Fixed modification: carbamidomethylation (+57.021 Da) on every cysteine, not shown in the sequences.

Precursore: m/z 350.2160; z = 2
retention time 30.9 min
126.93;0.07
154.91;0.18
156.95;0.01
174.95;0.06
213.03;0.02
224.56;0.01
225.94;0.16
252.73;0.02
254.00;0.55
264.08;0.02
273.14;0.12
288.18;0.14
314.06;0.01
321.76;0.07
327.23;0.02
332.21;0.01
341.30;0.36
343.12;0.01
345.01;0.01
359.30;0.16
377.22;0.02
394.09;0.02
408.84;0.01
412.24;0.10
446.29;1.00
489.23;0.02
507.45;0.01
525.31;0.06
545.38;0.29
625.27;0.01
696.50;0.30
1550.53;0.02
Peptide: GPVSALR - firm
Modifications: none
Elemental formula: C30H54N10O9
Calculated mass: 698.4075 Da
Precursor mass error: +14.2 ppm
Cleavages seen: 6 of 6
Source protein: GAF domain-containing protein (dnm_049550, A0A975BPD6)
Protein positions: 72-78
Species: Desulfonema magnum
Annotated peaks: {"a2": 126.93, "b2": 154.91, "y1": 174.95, "b3": 254.00, "y5-18(2+)": 264.08, "y5(2+)": 273.14, "y2": 288.18, "y6(2+)": 321.76, "parent-18(2+)": 341.30, "y3": 359.30, "b5-18": 394.09, "b5": 412.24, "y4": 446.29, "b6": 525.31, "y5": 545.38}

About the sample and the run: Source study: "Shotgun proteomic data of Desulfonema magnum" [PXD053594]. The analysed material came from Desulfonema magnum str. Montpellier. Sample conditions: material: cells; medium: benzoate; extract: whole-cell lysate, in-solution tryptic digest (shotgun). The enzyme used for digestion was trypsin. Instrument for these spectra: Bruker Daltonics amaZon series. Low-resolution MS/MS; allow 0.5 m/z on fragment masses.